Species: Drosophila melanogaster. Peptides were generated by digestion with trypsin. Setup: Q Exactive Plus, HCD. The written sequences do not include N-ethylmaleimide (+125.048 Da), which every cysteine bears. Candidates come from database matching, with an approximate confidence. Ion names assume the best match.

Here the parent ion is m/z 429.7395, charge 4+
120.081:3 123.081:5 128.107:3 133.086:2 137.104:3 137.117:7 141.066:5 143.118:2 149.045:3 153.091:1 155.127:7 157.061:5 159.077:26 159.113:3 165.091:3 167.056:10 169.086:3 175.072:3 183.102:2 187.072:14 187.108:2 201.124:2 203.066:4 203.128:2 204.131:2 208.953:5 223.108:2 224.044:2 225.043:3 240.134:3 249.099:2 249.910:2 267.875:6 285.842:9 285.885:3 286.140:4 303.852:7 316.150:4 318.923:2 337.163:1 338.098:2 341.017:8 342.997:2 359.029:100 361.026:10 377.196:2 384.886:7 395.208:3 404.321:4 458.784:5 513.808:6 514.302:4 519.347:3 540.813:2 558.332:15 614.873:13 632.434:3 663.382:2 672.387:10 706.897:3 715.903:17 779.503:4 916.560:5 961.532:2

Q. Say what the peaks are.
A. 155.13 (y(1)+); 404.32 (y(3)+); 519.35 (y(4)+); 632.43 (y(5)+); 779.50 (y(6)+); 916.56 (y(7)+); 458.78 (y(7)++); 558.33 (y(9)++); 614.87 (y(10)++); 672.39 (y(11)++); 715.90 (y(12)++); 187.07 (b(2)+); 286.14 (b(3)+); 137.12 (y(1)-H2O+); 513.81 (y(8)-H2O++); 514.30 (y(8)-NH3++); 663.38 (y(11)-H2O++); 706.90 (y(12)-H2O++); 159.08 (a(2)+); 316.15 (int SDL); 337.16 (int AQH); 120.08 (immonium F)

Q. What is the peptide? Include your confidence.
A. {"DAVSDLAQHFLDK[+8.0142]IK[+8.0142]": 0.99}

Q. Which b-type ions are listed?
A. b2 and b3.

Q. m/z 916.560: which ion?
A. Ion y(7)+ is the peak at m/z 916.560: the last 7 residues (HFLDKIK), charge 1+.

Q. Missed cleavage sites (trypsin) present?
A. Count: 0.

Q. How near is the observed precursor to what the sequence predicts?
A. The error is +3.7 ppm, given a calculated m/z of 429.7379.